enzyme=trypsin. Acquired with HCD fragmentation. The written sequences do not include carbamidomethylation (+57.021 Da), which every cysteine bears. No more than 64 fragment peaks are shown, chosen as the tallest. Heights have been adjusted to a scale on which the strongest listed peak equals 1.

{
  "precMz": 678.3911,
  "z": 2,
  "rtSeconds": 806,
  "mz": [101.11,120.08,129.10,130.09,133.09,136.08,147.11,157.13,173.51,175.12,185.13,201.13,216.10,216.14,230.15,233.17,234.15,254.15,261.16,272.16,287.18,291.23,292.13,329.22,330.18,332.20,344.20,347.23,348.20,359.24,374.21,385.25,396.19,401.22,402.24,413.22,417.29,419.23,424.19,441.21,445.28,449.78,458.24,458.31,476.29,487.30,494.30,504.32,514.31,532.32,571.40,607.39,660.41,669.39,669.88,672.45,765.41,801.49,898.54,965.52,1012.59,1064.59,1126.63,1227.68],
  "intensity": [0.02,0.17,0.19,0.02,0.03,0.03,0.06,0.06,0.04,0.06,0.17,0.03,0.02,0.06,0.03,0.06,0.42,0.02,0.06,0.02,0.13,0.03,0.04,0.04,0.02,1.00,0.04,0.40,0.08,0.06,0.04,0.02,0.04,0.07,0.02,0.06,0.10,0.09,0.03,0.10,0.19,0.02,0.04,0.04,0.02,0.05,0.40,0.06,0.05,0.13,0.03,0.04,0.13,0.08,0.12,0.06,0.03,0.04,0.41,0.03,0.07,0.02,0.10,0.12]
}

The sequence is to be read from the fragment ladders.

From precursor m/z 678.3911 and charge 2+, the neutral mass comes to 1354.768 Da.

y series, reading in from the C-terminus, initial value water plus a proton (19.018):
y1 175.12: +156.10 = R
y3 359.24: +184.12 = perhaps A + L/I (order unknown)
y4 458.31: +99.07 = V
y5 571.40: +113.09 = L/I
y6 672.45: +101.05 = T
y7 801.49: +129.04 = E
y8 898.54: +97.05 = P
y9 1012.59: +114.05 = N
y10 1126.63: +114.04 = N
y11 1227.68: +101.05 = T
End of the y ladder to MH+: 128.09 = K

The b-ion series, read from the N-terminus, with a start of 1.007 (one proton):
b2 230.15: +229.14 = perhaps K + T (order unknown)
b3 344.20: +114.05 = N
b4 458.24: +114.04 = N

Result: KTNNPETLV<gap 184.12>R, incomplete where a mass is shown. Each L may be isoleucine.

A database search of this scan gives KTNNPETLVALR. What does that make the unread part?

Gap 184.12 -> AL (184.121)
Its calculated mass is 1354.757 Da, and the precursor gives 1354.768.

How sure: 99%
Assignments: a1 = 101.11 | y1 = 175.12 | b2 = 230.15 | b3 = 344.20 | y3 = 359.24 | internal-TLVA = 385.25 | b4-NH3 = 441.21 | y8²⁺ = 449.78 | b4 = 458.24 | y4 = 458.31 | y5 = 571.40 | parent-H2O²⁺ = 669.39 | parent-NH3²⁺ = 669.88 | y6 = 672.45 | y7 = 801.49 | y8 = 898.54 | y9 = 1012.59 | y10 = 1126.63 | y11 = 1227.68